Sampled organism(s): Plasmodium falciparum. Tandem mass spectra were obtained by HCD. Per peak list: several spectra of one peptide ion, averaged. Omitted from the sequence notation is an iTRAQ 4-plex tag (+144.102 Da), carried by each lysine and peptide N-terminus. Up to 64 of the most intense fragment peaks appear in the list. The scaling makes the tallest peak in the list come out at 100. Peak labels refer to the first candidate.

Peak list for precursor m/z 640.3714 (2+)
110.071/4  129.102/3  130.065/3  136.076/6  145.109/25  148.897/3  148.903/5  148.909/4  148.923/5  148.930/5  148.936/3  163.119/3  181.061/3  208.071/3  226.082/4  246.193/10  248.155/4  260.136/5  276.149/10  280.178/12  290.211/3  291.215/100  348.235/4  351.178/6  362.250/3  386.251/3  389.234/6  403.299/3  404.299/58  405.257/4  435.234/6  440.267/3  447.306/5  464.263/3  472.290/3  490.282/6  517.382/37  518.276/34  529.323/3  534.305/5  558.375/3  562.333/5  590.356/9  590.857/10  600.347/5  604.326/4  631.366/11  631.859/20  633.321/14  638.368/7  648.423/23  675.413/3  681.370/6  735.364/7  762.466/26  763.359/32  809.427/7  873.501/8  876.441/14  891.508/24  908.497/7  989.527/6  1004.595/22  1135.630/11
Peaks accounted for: 291.215 y1+ | 404.299 y2+ | 517.382 y3+ | 648.423 y4+ | 762.466 y5+ | 891.508 y6+ | 1004.595 y7+ | 276.149 b1+ | 389.234 b2+ | 518.276 b3+ | 763.359 b5+ | 876.441 b6+ | 989.527 b7+ | 873.501 y6-H2O+ | 248.155 a1+ | 490.282 a3+ | 735.364 a5+ | 631.366 p-H2O++ | 631.859 p-NH3++ | 145.109 intact tag
Suggested sequence: MIENMLIK (almost certain)
Chemical formula: C51[13C]6H102N12[15N]2O14S2
Theoretical neutral mass: 1278.7283 Da
Explained intensity: 67%
Stretches of unproven order: none